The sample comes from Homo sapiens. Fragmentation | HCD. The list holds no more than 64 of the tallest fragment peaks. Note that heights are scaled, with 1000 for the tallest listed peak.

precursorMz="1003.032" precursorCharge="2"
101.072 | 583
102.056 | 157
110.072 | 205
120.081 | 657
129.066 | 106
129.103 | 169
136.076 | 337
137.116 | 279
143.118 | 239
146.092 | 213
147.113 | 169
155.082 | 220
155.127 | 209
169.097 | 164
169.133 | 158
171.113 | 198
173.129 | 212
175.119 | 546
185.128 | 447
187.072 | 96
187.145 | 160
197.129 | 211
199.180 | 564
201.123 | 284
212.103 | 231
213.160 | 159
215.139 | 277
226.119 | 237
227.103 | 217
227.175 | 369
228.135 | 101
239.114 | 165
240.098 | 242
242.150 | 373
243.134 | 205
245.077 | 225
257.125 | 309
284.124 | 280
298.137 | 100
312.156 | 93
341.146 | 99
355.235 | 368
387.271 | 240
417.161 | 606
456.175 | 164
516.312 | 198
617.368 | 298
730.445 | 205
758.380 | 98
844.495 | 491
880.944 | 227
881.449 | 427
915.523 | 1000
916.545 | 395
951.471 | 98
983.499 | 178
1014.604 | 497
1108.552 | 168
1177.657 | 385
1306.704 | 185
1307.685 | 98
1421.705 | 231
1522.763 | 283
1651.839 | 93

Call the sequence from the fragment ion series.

A neutral mass of 2004.049 Da follows from the precursor at m/z 1003.032 with charge 2+.

y series from the C-terminal end, starting value H2O + H+ (19.018):
y1 175.119: +156.101 = R
y3 387.271: +212.152 = tentatively L/I + V, order unknown
y4 516.312: +129.041 = E
y5 617.368: +101.056 = T
y6 730.445: +113.077 = L/I
y7 844.495: +114.050 = N
y8 915.523: +71.028 = A
y9 1014.604: +99.081 = V
y10 1177.657: +163.053 = Y
y11 1306.704: +129.047 = E
y13 1522.763: +216.059 = tentatively D + T, or E + S, order unknown
Mass difference, last y ion to MH+: 482.29 = an unresolved gap

We read the b series from the N-terminus, starting from a proton (1.007):
b2 227.175: +226.168 = a gap consistent with L/I + L/I
b3 355.235: +128.060 = Q

Across the two ladders, b 355.235 to the complement of y 1522.763: 128.07 = Q

Sequence with mass gaps: <226.168>QQ<216.059>EYVANLTE<212.152>R. Each L may be isoleucine.

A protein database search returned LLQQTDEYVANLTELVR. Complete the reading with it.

226.168 = LL (calculated 226.168)
216.059 = TD (calculated 216.075)
212.152 = LV (calculated 212.152)
Total: 2004.053 Da calculated, 2004.049 Da from the precursor.

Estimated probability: 99%
Peak labels:
ion	m/z
immonium Q	101.072
immonium E	102.056
immonium Y	136.076
y1	175.119
a2	199.180
b2	227.175
b3	355.235
y3	387.271
y4	516.312
y5	617.368
y6	730.445
y7	844.495
y15-H2O++	880.944
y15-NH3++	881.449
y8	915.523
y9	1014.604
y10	1177.657
y11	1306.704
y12	1421.705
y13	1522.763